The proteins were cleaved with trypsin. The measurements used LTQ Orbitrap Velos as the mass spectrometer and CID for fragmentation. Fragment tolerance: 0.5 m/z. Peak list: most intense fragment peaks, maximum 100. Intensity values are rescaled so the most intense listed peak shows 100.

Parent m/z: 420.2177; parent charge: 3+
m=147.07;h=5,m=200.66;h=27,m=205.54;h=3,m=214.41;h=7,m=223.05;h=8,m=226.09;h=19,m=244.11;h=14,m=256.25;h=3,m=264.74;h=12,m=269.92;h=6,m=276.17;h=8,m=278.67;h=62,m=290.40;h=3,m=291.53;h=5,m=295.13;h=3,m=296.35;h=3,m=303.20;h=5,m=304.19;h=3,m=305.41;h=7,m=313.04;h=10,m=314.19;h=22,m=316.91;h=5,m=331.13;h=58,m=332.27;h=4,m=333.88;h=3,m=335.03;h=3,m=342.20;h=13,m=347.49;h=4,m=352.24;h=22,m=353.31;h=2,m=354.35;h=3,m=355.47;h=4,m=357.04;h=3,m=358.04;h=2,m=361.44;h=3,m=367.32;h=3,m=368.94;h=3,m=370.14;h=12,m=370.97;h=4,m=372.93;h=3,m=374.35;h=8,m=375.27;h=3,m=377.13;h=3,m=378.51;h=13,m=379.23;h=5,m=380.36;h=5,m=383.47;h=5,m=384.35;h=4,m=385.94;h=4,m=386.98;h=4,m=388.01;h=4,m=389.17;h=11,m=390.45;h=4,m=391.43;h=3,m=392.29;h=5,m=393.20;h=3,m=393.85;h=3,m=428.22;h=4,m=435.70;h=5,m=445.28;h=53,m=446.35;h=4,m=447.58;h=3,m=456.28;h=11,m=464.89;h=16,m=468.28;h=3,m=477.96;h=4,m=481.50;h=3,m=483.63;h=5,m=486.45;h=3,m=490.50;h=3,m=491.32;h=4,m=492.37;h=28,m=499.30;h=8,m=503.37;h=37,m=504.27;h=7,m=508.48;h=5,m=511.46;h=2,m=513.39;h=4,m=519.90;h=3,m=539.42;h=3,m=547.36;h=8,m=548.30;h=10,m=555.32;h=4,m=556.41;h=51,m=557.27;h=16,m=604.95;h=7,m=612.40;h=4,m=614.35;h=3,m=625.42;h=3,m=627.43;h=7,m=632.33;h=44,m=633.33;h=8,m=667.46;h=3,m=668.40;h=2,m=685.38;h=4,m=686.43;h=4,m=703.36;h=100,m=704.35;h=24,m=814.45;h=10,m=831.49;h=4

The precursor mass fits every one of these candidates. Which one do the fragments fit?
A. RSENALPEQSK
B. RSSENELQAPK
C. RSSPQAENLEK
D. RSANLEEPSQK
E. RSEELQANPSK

RSSPQAENLEK (C). b and y ion matches: 10 for A, 10 for B, 22 for C, 6 for D and 12 for E.

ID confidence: 99%
Fragment matches: 147.07 [y1]; 226.09 [b2-H2O]; 244.11 [b2]; 276.17 [y2]; 278.67 [b5++]; 303.20 [a3]; 314.19 [b6++ or b3-NH3]; 331.13 [b3]; 352.24 [y6++]; 370.14 [b7-NH3++ or b7-H2O++]; 378.51 [b7++]; 389.17 [y3]; 428.22 [b4]; 464.89 [y8++]; 492.37 [b9++]; 499.30 [y9-H2O++]; 503.37 [y4]; 504.27 [y4 M+1]; 556.41 [b5]; 557.27 [b5 M+1]; 632.33 [y5]; 633.33 [y5 M+1]; 703.36 [y6]; 704.35 [y6 M+1]; 831.49 [y7]